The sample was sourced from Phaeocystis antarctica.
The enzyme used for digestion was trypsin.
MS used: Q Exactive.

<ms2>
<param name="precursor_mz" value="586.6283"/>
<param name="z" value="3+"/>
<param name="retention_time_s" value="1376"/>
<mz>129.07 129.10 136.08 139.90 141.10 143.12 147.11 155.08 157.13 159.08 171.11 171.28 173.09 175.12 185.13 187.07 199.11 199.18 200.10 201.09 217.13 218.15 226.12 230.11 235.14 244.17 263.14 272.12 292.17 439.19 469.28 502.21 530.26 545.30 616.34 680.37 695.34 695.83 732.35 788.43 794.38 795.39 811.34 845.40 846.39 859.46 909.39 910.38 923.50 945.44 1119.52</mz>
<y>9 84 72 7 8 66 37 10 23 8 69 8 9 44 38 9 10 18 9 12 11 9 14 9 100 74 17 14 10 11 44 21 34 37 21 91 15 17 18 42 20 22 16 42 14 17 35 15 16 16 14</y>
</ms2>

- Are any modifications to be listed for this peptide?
  None to report.

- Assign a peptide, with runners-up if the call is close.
  VAPTSTDYKDPNPQPK 99%

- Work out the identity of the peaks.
  147.11  y1+
244.17  y2+
469.28  y4+
235.14  y4++
292.17  y5++
680.37  y6+
795.39  y7+
923.50  y8+
695.34  y12++
794.38  y14++
171.11  b2+
129.10  y1-H2O+
143.12  a2+
199.11  internal PT
226.12  internal PQ
502.21  internal PTSTD
136.08  Imm-Y
695.83  y12++ 13C

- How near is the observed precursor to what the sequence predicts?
  We calculate m/z 586.6283, so the error is -0.1 ppm.

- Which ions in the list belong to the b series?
  b2.

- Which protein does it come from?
  Large ribosomal subunit protein uL18 C-terminal eukaryotes domain-containing protein (PANT1444_LOCUS8845, A0A7S0EHJ8), residues 253 to 268.